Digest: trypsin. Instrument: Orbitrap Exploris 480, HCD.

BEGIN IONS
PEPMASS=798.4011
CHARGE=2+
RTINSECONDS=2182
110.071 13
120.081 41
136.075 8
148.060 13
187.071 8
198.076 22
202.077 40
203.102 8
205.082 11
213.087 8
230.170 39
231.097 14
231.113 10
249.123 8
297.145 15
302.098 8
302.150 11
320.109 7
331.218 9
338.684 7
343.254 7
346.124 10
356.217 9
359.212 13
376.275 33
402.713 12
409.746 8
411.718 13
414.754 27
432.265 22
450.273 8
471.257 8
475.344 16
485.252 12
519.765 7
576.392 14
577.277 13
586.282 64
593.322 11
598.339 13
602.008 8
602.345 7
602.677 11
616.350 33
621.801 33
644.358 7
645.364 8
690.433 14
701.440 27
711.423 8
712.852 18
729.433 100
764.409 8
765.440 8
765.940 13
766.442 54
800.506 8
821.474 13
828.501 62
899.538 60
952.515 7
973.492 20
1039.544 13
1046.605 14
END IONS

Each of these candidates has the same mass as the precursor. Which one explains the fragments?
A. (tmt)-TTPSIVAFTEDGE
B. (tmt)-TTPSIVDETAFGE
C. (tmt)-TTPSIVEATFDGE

(tmt)-TTPSIVAFTEDGE, labeled A. The b and y ion matches total 10 for A, 7 for B and 8 for C.

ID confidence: secure
Interpreted peaks:
ion	m/z
F immonium	120.081
y1	148.060
y2-H2O	187.071
y2	205.082
whole tag	230.170
y3-H2O	302.098
y3	320.109
b1	331.218
internal TED	346.124
b2	432.265
b4-H2O	598.339
b4	616.350
a5	701.440
b5-H2O	711.423
b5	729.433
a6	800.506
b6	828.501
b7	899.538
b8	1046.605